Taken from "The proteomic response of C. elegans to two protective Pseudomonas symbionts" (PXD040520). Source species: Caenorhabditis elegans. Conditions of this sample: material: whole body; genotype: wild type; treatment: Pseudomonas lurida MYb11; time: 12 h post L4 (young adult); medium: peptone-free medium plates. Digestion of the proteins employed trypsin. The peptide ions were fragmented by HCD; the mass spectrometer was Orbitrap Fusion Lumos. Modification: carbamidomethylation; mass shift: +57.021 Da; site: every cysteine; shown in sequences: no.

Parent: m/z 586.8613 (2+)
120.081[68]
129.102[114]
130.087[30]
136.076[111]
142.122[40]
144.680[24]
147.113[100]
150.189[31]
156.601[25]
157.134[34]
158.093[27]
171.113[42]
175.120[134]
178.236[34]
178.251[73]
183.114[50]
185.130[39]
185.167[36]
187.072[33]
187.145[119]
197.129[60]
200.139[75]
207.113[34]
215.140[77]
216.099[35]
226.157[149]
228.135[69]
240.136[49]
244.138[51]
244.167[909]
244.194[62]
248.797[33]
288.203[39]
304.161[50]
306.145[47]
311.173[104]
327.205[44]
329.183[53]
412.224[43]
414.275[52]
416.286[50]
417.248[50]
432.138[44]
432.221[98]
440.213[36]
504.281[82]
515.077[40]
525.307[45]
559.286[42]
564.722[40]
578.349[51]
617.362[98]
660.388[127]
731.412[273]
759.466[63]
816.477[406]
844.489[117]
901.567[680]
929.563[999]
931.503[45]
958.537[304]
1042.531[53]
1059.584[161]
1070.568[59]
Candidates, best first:
1. RGTVVFVGLPK | 0.99
Modifications: none
Chemical formula: C55H93N15O13
Calculated mass: 1171.7077 Da
Share of listed intensity explained: 52%
Bonds covered: 5 of 10
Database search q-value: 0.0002
Order not shown by the fragments: R1-F6
Identified fragments: b9 at 929.563, y2 at 244.167, a9 at 901.567, b8 at 816.477, y2-H2O at 226.157, b6 at 660.388, y1-H2O at 129.102, y1 at 147.113, immonium F at 120.081, b7 at 759.466, y4 at 414.275, precursor-NH3++ at 578.349, y1-NH3 at 130.087